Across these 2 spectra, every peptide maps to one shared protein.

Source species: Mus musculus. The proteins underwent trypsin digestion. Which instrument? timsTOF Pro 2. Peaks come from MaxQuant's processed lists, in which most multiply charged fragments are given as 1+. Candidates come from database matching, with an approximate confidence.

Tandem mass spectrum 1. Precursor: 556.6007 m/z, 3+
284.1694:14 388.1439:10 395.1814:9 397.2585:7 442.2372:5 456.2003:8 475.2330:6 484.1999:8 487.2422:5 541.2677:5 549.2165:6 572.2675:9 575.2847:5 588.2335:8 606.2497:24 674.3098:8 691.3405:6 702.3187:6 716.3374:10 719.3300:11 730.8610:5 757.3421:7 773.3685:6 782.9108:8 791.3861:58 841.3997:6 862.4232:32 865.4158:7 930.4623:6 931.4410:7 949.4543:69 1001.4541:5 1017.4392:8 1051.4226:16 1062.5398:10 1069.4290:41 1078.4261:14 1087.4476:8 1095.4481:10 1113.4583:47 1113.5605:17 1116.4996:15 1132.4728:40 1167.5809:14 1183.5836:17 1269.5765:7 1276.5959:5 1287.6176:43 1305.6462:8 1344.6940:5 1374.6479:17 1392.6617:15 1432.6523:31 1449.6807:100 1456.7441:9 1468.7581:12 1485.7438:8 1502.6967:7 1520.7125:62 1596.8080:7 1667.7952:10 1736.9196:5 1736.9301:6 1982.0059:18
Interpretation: FAGSENLSAFSC(cam)LHK
Confidence: 99%
Peak assignments:
284.17: y2
397.26: y3
791.39: y6
862.42: y7
949.45: y8
475.23: y8 2+
1062.54: y9
1305.65: y11
1392.66: y12
1449.68: y13
1520.71: y14
606.25: b6
719.33: b7
773.37: y6-H2O
931.44: y8-H2O
1287.62: y11-H2O
1374.65: y12-H2O
1432.65: y13-NH3
716.34: y13-H2O 2+
1502.70: y14-H2O
588.23: b6-H2O
702.32: b7-NH3
691.34: a7
388.14: internal-GSEN

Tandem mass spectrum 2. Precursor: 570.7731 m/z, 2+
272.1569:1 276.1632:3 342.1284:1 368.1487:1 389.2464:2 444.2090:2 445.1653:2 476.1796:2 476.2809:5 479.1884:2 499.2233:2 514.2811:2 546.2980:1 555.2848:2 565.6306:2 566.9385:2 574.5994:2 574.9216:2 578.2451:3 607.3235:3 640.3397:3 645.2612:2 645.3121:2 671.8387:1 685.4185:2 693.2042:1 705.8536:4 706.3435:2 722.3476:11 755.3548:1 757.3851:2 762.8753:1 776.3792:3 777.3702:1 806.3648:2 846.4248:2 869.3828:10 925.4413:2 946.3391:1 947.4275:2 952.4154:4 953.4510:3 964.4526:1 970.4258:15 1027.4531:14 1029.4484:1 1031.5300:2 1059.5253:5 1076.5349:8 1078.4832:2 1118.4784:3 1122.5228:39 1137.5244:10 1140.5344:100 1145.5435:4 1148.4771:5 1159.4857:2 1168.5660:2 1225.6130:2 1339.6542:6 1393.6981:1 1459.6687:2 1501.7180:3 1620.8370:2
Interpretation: LGTM(ox)DMSITR
Confidence: 99%
Peak assignments:
276.16: y2
389.25: y3
476.28: y4
607.32: y5
722.35: y6
869.38: y7
970.43: y8
1027.45: y9
272.16: b3
952.42: y8-H2O
1140.53: p

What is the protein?
Anaphase-promoting complex subunit 1 (Anapc1, P53995).